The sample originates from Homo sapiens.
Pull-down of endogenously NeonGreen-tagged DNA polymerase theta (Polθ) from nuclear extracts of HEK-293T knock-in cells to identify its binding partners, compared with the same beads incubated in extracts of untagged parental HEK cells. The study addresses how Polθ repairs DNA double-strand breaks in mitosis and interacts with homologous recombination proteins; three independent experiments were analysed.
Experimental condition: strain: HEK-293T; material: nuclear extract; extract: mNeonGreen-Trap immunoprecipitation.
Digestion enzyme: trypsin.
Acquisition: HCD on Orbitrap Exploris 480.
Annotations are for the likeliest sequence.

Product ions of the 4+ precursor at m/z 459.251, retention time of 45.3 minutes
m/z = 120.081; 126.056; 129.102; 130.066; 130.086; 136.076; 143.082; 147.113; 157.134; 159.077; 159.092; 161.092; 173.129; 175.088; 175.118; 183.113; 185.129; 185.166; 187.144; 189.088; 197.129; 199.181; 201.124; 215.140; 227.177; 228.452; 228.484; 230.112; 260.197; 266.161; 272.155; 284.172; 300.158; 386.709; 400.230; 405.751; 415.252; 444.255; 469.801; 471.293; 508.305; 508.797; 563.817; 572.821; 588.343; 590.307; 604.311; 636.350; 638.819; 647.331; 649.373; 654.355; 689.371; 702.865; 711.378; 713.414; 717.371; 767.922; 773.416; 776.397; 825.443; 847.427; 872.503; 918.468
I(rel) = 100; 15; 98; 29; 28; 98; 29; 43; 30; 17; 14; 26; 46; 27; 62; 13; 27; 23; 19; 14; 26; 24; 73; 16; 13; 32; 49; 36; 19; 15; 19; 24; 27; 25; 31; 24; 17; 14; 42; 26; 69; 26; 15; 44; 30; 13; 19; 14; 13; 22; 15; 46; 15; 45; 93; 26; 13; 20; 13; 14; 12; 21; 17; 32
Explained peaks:
129.10,y(1)-H2O
130.09,y(1)-NH3
136.08,imm(Y)
147.11,y(1)
157.13,a(2)
185.13,b(2)
300.16,b(3)
508.31,y(9)++
563.82,y(10)-H2O++
572.82,y(10)++
654.36,y(11)++
702.87,y(12)-NH3++
711.38,y(12)++
767.92,y(13)++
825.44,y(14)++
Best match: LADINYEGRLEAVSRK (90%)
Elemental formula: C79H132N24O26
Calculated mass: 1832.9745 Da
Explained intensity: 35%
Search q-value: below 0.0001
Source protein: Nuclear pore complex protein Nup98-Nup96 (NUP98, P52948)
Residues: 843-858
Measured neutral mass: 1832.975 Da
Order not fixed by the main ion series: L1-A2, G8-R15